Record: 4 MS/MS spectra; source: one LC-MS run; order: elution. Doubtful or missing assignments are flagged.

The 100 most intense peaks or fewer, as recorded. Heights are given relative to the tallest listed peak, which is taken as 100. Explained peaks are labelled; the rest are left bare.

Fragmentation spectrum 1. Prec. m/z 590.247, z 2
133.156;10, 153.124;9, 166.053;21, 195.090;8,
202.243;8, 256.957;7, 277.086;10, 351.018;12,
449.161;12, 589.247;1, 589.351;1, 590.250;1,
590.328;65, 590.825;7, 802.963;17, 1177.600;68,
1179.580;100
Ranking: unknown

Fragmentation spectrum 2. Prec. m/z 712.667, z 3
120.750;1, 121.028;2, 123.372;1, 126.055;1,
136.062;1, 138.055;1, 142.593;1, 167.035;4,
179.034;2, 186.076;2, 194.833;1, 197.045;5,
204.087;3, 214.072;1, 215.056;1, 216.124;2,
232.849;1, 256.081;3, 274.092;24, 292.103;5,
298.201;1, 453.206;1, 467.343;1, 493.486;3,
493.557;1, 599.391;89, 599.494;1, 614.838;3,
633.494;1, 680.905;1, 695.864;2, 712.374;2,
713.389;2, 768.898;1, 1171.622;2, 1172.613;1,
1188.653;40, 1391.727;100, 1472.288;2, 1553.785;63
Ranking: unidentified

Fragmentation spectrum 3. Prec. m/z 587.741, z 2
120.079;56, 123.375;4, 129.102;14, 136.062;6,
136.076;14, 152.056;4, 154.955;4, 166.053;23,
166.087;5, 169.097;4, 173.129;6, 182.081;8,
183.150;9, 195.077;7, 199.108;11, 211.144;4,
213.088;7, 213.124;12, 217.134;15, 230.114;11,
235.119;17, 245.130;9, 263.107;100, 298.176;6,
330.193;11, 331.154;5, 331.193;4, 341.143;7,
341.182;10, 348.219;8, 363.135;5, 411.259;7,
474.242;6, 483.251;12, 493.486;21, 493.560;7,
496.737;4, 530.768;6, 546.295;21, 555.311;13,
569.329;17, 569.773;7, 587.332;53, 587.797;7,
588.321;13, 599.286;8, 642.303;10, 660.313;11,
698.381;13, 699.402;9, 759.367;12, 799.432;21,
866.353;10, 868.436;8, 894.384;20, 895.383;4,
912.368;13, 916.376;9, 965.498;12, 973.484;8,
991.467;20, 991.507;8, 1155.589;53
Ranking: unknown

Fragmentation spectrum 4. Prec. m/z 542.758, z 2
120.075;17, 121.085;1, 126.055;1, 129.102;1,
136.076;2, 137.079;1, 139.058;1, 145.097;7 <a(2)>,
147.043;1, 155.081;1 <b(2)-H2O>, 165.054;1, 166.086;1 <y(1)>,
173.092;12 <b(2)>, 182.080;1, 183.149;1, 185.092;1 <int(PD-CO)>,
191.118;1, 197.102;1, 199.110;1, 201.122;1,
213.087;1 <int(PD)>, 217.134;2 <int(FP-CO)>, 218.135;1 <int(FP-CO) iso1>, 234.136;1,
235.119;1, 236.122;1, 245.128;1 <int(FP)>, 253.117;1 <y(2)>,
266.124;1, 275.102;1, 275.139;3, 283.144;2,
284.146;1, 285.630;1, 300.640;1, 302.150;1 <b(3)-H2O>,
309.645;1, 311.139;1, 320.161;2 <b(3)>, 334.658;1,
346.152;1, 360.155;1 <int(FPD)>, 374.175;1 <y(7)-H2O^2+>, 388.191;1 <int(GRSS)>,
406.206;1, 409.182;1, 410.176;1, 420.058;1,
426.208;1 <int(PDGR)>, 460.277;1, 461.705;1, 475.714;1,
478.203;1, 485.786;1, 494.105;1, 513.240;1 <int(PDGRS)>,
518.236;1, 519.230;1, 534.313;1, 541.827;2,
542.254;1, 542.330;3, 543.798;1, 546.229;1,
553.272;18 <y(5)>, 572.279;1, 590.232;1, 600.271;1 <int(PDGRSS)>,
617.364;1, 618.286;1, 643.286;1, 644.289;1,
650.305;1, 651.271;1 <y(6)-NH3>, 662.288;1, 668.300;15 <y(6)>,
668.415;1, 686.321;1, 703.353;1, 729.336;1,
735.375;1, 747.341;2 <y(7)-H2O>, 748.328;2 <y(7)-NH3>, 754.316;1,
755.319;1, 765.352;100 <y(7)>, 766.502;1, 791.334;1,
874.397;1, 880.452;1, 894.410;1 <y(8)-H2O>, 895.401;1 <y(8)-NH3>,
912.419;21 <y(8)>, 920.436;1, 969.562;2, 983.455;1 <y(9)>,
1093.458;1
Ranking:
1. TAFPDGRSSF, probability 0.99
Modifications: none
Formula: C48H69N13O16
Theoretical neutral mass: 1083.4985 Da
Intensity explained: 78%
Protein: Solute carrier family 15 member 3 (SLC15A3, Q8IY34)

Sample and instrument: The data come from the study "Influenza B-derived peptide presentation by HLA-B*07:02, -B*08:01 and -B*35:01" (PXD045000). Organism(s): Homo sapiens. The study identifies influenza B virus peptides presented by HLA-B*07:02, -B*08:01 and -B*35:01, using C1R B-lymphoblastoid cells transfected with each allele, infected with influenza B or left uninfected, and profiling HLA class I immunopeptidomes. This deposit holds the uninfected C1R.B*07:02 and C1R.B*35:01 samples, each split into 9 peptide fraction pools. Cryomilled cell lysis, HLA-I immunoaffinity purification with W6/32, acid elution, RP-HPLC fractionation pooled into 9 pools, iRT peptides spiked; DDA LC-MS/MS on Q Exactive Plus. No protease was added before measurement.